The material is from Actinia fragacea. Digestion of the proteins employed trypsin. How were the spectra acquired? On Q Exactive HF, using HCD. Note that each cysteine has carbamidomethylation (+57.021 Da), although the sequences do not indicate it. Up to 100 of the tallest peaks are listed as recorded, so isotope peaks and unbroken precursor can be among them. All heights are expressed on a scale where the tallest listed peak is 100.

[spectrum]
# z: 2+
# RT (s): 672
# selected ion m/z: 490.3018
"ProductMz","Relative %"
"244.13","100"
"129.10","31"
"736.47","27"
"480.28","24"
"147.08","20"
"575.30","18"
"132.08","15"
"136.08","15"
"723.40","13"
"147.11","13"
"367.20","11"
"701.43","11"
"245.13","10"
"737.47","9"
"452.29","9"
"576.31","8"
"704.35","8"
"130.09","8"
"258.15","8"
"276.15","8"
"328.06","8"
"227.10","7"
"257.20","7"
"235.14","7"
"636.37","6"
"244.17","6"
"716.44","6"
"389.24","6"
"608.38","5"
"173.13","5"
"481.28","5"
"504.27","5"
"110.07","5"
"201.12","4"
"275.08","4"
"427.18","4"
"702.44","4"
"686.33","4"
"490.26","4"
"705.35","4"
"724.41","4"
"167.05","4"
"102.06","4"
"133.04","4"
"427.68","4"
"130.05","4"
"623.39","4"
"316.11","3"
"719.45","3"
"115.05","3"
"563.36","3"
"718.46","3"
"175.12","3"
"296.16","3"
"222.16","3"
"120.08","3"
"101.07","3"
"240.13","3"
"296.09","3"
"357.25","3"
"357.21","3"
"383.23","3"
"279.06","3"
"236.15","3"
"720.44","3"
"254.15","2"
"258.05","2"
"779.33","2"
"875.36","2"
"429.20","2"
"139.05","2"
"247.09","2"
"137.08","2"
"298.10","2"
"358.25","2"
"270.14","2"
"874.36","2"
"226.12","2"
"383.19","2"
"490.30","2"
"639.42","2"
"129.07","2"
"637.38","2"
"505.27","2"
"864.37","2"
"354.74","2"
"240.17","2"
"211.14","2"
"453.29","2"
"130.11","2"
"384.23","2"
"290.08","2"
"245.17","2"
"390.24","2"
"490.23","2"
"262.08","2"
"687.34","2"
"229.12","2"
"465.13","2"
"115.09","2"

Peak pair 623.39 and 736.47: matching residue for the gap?
Observed difference: 113.08. Matching residue: leucine or isoleucine (L/I). Residue mass: 113.08.

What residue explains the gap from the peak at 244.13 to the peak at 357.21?
Difference 113.08, in line with leucine or isoleucine (L/I) (residue mass 113.08).

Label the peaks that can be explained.
147.08 y_1 +Q; 244.13 y_2 +P; 357.21 y_3 +L; 723.40 y_7; 257.20 b_2 +KK; 623.39 b_6; 736.47 b_7 +L; 129.07 y_1-H2O; 130.05 y_1-NH3; 226.12 y_2-H2O; 227.10 y_2-NH3; 240.17 b_2-NH3; 718.46 b_7-H2O; 719.45 b_7-NH3; 490.30 prec++; 270.14 int. PTA; 296.16 int. PPT; 367.20 int. PPTA; 383.23 int. PTAL; 480.28 int. PPTAL; 101.07 Imm-Q; 245.13 y_2 13C; 481.28 int. PPTAL 13C; 724.41 y_7 13C; 737.47 b_7 13C

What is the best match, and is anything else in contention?
KKPPTALPQ
Conf.: very strong

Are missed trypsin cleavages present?
Count: 1. Location: after K1.

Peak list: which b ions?
b2, b6 and b7.

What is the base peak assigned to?
Assignment for m/z 244.13: y_2, i.e. the last 2 residues (PQ), charge 1+.